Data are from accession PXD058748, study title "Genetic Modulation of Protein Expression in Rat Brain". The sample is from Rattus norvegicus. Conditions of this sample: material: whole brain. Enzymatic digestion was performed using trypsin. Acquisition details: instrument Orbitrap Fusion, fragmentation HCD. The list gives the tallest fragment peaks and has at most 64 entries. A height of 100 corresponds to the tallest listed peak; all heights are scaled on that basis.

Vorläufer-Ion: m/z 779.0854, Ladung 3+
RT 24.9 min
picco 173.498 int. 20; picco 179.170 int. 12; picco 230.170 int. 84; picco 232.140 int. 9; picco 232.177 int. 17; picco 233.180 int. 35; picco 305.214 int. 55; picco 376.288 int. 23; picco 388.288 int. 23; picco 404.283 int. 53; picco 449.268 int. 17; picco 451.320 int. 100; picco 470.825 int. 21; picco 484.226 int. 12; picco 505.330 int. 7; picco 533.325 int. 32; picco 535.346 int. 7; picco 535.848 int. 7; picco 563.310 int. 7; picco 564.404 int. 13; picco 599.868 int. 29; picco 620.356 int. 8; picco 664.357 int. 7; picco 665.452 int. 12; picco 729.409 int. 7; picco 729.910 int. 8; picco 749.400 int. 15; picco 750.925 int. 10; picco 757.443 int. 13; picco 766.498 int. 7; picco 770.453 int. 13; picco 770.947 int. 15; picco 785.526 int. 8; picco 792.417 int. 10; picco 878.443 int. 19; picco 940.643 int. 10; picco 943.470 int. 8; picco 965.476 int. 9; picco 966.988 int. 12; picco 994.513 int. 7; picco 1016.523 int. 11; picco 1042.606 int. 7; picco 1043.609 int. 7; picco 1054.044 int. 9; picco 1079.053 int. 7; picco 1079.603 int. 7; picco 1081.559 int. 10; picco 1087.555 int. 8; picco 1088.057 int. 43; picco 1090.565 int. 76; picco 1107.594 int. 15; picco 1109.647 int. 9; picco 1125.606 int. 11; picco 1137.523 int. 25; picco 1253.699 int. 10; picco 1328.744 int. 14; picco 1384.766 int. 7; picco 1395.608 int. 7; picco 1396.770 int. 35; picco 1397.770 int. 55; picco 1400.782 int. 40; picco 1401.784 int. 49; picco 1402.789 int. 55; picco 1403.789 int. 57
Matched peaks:
y1 +K[TMTpro]	451.320
y3 +GK[TMTpro]	940.643
y3++	470.825
y4++ +E	535.346
y5++ +E	599.868
y8++ +SGD	729.409
b1 +[TMTpro]-V	404.283
b2 +E	533.325
b3 +S	620.356
b4 +E	749.400
b5 +E	878.443
b6 +S	965.476
b8 +GD	1137.523
b10 +EE	1395.608
a1	376.288
a2	505.330
tag ion	305.214
y4++ isotope	535.848
y8++ isotope	729.910
Putative peptide: [TMTpro]-VESEESGDEEGK[TMTpro]K[TMTpro] (99%)
PTMs: a TMTpro tag on the N-terminus, a TMTpro tag on K12 and a TMTpro tag on K13
Molecular formula: C80[13C]21H166N18[15N]6O37
Mass error: -1.2 ppm
Cleavages seen: 10 of 12
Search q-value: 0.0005
Residues the ladder does not order: G7-D8, G11-K12